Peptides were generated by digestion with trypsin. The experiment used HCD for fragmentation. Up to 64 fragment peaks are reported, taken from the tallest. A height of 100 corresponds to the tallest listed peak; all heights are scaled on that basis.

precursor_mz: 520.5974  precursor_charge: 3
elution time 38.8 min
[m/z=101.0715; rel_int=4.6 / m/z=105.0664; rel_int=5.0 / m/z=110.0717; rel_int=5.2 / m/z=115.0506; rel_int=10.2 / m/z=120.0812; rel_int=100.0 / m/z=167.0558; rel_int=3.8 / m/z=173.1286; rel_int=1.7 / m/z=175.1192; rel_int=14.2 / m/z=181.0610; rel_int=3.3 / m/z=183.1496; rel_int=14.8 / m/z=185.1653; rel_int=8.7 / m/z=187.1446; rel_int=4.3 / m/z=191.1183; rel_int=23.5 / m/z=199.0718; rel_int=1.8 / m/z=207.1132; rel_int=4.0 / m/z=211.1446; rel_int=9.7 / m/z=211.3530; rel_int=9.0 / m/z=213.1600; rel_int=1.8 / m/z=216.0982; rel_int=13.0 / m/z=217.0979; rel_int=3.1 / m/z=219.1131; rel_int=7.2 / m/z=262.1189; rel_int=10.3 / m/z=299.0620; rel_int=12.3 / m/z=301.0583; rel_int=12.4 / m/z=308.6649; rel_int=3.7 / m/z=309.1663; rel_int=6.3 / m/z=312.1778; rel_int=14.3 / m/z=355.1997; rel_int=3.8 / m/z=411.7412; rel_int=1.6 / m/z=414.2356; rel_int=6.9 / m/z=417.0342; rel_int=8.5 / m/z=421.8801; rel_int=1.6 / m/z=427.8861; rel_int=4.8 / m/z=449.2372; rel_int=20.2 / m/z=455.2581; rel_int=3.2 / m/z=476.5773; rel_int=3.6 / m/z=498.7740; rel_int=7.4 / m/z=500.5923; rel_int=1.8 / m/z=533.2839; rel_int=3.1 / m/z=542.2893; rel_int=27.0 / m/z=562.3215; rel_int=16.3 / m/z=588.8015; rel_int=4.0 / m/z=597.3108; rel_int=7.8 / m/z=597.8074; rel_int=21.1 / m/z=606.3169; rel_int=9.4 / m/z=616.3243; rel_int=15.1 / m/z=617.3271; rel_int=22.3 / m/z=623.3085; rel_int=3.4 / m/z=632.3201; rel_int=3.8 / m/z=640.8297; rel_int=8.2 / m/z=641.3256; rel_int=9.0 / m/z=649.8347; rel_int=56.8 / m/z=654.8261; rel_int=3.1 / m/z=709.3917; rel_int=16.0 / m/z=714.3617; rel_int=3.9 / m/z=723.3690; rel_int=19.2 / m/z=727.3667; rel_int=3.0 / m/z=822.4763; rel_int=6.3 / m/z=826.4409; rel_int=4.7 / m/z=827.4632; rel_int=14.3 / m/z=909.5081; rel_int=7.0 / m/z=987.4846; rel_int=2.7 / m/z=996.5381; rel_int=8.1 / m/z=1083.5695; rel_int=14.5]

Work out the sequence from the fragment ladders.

Converting the precursor at m/z 520.5974 (3+) to neutral mass gives 1558.770 Da.

We read the y series from the C-terminus, starting from water plus a proton (19.018):
y1 175.1192: +156.1014 = R
y2 312.1778: +137.0586 = H
y3 449.2372: +137.0594 = H
y4 562.3215: +113.0843 = L/I
y5 709.3917: +147.0702 = F
y6 822.4763: +113.0846 = L/I
y7 909.5081: +87.0318 = S
y8 996.5381: +87.0300 = S
y9 1083.5695: +87.0314 = S
Remaining mass between the last y ion and MH+: 476.21 = an open gap

b series, read from the N-terminus, beginning at a proton (1.007):
b 115.0506: +114.0433 = perhaps N, or G + G
b 262.1189: +147.0683 = F

Given the precursor mass, the b ion at 262.1189 and the y ion at 1083.5695 break bonds that are 215.10 apart: perhaps N + T, or Q + S (order unknown)

Putting the steps together: <gap 114.0433>F<gap 215.10>SSSLFLHHR. This is not a full sequence. L stands for leucine or isoleucine, which have the same mass.

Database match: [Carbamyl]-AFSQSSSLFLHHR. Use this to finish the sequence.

- [Carbamyl]-A: calculated 114.043, observed 114.0433
- SQ: calculated 215.091, observed 215.10
Whole peptide: calculated 1558.764 Da, measured 1558.770.

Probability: 0.99
Fragment ions: 101.0715: imm. Q, 110.0717: imm. H, 115.0506: b1, 120.0812: imm. F, 175.1192: y1, 216.0982: int SQ, 262.1189: b2, 312.1778: y2, 355.1997: y5++, 411.7412: y6++, 449.2372: y3, 455.2581: y7++, 498.7740: y8++, 533.2839: y9-H2O++, 542.2893: y9++, 562.3215: y4, 597.3108: y10-H2O++, 597.8074: y10-NH3++, 606.3169: y10++, 640.8297: y11-H2O++, 641.3256: y11-NH3++, 649.8347: y11++, 709.3917: y5, 714.3617: y12-H2O++, 723.3690: y12++, 822.4763: y6, 909.5081: y7, 996.5381: y8, 1083.5695: y9